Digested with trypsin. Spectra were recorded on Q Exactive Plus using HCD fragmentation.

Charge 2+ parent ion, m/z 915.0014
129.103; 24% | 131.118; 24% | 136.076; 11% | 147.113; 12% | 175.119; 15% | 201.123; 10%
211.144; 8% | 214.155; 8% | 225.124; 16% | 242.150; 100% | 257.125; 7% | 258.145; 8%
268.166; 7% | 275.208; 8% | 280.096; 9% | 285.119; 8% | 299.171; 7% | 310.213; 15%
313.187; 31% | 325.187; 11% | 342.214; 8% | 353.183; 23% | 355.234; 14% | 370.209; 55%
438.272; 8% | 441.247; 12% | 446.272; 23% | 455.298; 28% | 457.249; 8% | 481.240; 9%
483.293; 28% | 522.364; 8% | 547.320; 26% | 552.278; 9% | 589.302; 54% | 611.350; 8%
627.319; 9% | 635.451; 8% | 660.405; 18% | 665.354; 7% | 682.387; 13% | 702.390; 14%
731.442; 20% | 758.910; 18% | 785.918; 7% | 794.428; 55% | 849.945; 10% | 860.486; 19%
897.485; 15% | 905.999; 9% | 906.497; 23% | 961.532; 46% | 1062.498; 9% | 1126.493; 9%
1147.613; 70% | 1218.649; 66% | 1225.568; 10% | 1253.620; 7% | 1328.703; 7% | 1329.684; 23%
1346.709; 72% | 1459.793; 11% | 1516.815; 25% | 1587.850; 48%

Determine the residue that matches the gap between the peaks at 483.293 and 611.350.
Gap: 128.057 | Match: glutamine (Q) | Residue mass: 128.059

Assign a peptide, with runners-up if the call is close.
{"LQAGIQAWTEALTGNKK": "very high, 99%"}

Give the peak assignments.
y1 (147.113), y2 (275.208), y4 (446.272), y5 (547.320), y6 (660.405), y7 (731.442), y8 (860.486), y9 (961.532), y10 (1147.613), y11 (1218.649), y12 (1346.709), y13 (1459.793), y14 (1516.815), y14²⁺ (758.910), y15 (1587.850), y15²⁺ (794.428), b2 (242.150), b3 (313.187), b4 (370.209), b5 (483.293), b6 (611.350), b7 (682.387), y1-H2O (129.103), y12-H2O (1328.703), y12-NH3 (1329.684), y15-NH3²⁺ (785.918), y16-NH3²⁺ (849.945), b2-NH3 (225.124), b4-NH3 (353.183), a2 (214.155), a4 (342.214), a5 (455.298), precursor-H2O²⁺ (905.999), int QAG (257.125), int GIQ (299.171)